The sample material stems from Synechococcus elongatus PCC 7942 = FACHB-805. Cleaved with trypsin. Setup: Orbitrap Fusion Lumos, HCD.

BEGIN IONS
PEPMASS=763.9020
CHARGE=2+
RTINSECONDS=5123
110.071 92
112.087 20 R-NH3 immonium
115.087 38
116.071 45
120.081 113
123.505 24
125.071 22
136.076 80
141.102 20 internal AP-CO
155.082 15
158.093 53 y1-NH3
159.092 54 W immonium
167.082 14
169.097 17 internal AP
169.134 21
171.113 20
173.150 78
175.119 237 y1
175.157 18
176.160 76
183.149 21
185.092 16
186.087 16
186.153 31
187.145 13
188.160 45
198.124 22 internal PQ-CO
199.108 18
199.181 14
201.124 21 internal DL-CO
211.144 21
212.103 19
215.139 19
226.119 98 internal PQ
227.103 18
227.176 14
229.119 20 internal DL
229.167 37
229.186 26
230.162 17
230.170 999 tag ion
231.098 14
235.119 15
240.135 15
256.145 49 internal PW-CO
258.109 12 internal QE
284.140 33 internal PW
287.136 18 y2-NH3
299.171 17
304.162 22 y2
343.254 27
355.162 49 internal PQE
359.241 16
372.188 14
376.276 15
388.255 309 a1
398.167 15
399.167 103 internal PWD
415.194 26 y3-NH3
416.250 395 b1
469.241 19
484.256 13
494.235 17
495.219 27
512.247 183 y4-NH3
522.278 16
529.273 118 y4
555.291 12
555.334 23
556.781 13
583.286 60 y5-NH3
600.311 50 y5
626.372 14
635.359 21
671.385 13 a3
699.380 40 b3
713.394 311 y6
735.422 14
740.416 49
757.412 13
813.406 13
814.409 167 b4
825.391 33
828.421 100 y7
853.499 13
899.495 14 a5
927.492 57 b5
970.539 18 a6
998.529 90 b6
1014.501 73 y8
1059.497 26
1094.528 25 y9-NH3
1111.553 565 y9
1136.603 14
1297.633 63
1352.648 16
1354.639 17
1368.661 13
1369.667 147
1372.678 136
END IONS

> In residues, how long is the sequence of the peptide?
Peptide length = 10 residues.

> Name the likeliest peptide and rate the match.
1. (tmt)-WPWDLAPQER: 99%